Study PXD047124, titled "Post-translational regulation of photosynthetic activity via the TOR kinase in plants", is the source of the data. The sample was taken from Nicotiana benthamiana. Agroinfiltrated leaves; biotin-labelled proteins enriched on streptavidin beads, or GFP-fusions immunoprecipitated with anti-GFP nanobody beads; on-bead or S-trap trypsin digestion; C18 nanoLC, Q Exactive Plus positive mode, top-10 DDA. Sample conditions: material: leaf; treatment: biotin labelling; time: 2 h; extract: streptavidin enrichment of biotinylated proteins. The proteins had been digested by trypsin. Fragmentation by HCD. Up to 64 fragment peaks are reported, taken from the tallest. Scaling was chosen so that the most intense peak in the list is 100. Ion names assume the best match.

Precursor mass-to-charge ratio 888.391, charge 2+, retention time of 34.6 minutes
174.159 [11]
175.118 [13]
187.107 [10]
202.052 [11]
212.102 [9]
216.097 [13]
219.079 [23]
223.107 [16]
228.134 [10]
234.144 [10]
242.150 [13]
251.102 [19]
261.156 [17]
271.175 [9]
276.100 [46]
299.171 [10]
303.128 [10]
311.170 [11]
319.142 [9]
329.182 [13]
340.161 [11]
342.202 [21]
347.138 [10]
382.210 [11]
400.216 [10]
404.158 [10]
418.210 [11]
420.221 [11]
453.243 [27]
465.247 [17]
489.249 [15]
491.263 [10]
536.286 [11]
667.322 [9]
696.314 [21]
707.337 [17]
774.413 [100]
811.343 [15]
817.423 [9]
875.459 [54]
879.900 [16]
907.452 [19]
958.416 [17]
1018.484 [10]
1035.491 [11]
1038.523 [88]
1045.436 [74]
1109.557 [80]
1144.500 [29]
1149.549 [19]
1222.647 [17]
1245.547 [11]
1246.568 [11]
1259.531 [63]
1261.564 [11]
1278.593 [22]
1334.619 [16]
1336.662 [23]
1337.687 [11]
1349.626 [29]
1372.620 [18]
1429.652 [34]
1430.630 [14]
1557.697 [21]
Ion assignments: 261.16 (y_2 +NK); 465.25 (y_4 +GF); 536.29 (y_5 +A); 696.31 (y_6 +C[Carbamidomethyl]); 811.34 (y_7 +D); 958.42 (y_8 +F); 1045.44 (y_9 +S); 1144.50 (y_10 +V); 1259.53 (y_11 +D); 1372.62 (y_12 +I); 1429.65 (y_13 +G); 1557.70 (y_15 +GA); 219.08 (b_2 +AM[Oxidation]); 276.10 (b_3 +G); 347.14 (b_4 +A); 404.16 (b_5 +G); 212.10 (b_3-64); 340.16 (b_5-64); 453.24 (b_6-64); 319.14 (a_4); 242.15 (internal-AGI); 299.17 (internal-GAGI)
Assignment: AM[Oxidation]GAGIDVSFDC[Carbamidomethyl]AGFNK
Confidence: secure
Modifications: oxidation on M2 and carbamidomethylation on C12 | Elemental formula: C75H114N20O26S2 | Calculated mass: 1774.7655 Da | Bond coverage: 13 of 16 | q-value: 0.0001 | Neutral mass: 1774.767 Da